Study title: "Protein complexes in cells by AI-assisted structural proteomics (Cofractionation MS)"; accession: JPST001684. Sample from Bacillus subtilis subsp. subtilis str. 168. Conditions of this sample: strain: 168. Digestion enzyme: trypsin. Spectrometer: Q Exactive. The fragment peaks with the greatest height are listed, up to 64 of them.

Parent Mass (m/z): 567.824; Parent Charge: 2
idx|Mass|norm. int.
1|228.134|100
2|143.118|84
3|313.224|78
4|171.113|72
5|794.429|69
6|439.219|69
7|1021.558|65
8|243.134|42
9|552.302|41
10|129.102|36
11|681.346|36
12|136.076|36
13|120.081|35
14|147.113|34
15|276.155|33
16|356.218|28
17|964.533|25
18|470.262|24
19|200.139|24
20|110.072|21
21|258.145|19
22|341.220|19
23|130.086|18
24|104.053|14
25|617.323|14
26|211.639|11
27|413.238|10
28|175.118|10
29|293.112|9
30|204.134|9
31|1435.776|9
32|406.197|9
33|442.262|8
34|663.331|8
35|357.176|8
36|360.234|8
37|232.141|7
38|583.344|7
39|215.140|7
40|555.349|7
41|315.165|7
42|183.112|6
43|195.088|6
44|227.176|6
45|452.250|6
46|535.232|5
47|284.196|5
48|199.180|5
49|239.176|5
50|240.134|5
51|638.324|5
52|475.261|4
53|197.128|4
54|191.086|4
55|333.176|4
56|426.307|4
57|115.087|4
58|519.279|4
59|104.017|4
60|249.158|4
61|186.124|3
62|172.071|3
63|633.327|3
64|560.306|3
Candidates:
* LGGIIEIYEK - 0.99
Modified residues: none
Theoretical neutral mass: 1133.6332 Da
Matched intensity: 79%
Backbone bonds with an ion: 9 of 9
Fragment matches: 228.134 b3 | 143.118 a2 | 313.224 a4 | 171.113 b2 | 794.429 y6 | 439.219 y3 | 1021.558 y9 | 243.134 internal IE | 552.302 y4 | 129.102 y1-H2O | 681.346 y5 | 136.076 imm. Y | 147.113 y1 | 276.155 y2 | 356.218 internal IIE | 964.533 y8 | 200.139 a3 | 258.145 y2-H2O | 341.220 b4 | 130.086 y1-NH3 | 413.238 internal GIIE | 293.112 internal YE | 406.197 internal EIY | 663.331 y5-H2O | 583.344 b6 | 215.140 internal IE-CO | 555.349 a6 | 227.176 internal II | 284.196 internal GII | 199.180 internal II-CO | 519.279 internal IEIY